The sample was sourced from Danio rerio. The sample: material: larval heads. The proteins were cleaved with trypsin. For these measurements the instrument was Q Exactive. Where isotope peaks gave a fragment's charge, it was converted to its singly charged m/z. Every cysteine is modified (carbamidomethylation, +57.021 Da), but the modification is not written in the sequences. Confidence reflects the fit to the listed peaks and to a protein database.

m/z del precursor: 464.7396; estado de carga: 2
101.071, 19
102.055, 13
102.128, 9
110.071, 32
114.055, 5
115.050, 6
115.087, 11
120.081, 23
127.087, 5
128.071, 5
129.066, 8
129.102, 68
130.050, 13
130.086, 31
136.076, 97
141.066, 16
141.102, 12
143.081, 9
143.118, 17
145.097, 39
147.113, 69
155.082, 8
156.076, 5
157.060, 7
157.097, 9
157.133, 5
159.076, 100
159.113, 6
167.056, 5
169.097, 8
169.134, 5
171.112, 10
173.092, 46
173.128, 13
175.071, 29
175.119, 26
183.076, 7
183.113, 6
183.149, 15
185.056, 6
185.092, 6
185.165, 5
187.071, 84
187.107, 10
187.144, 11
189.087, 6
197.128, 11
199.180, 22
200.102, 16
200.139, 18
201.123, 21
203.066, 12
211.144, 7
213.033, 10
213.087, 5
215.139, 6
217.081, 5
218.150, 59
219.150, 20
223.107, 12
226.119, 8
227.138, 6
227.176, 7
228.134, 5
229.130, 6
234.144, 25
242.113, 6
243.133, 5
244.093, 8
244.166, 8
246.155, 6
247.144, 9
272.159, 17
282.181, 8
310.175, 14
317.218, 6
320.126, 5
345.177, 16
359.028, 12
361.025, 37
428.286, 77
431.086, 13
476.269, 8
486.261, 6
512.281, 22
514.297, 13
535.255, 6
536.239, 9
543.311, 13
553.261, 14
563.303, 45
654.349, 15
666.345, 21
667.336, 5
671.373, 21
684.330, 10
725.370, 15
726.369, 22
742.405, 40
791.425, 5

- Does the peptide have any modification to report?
  No, there is none to report.

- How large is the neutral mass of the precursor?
  First m/z − 1.00728, then × 2: 927.465 Da.

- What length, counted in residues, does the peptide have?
  9 amino acid residues.

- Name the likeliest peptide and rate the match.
  DAAQDPLAK, 99%

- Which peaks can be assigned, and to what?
  147.113 y1, 218.150 y2, 428.286 y4, 543.311 y5, 272.159 y5++, 671.373 y6, 742.405 y7, 187.071 b2, 129.102 y1-H2O, 130.086 y1-NH3, 200.139 y2-H2O, 201.123 y2-NH3, 654.349 y6-NH3, 159.076 a2, 282.181 int. PLA, 101.071 imm. Q

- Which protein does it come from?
  Glycylpeptide N-tetradecanoyltransferase (nmt1a, Q4VBR7), residues 63 to 71.

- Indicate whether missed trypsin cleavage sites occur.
  The peptide contains none.